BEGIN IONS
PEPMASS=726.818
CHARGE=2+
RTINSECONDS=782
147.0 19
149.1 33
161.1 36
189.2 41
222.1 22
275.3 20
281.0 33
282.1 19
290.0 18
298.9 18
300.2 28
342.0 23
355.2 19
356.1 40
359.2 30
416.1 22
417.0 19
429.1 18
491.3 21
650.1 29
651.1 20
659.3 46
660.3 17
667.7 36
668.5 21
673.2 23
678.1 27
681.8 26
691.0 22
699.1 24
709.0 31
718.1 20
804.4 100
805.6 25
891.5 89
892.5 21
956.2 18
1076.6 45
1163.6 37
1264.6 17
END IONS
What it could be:
#1 GMTSGQSPDTSEQK (99%)
Modified residues: none | Molecular formula: C56H93N17O26S | Matched intensity: 42% | Source protein: AHNAK nucleoprotein 2 (Ahnak2, A0A7N9VR94) | Species: Mus musculus | Measured neutral mass: 1451.621 Da | Termini: one end was not made by the enzyme | Order not fixed by the main ion series: G1-M2, G5-Q6, P8-T10, S11-E12, Q13-K14
Fragment assignments:
- 161.1: a2
- 189.2: b2
- 275.3: y2
- 359.2: b4-H2O
- 416.1: b5-H2O
- 491.3: y4
- 718.1: parent-H2O 2+
- 804.4: y7
- 891.5: y8
- 892.5: y8 isotope
- 1076.6: y10
- 1163.6: y11
- 1264.6: y12

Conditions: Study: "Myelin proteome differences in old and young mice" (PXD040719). Source organism: Mus musculus. Sample conditions: strain: C57BL/6J; material: sciatic nerve myelin fraction (pooled nerves); extract: myelin isolated by sucrose gradient ultracentrifugation. The enzyme used for digestion was trypsin. Peptides were fragmented with HCD and the spectra were recorded on Orbitrap Fusion Lumos. Fragment m/z values are accurate only to about 0.5.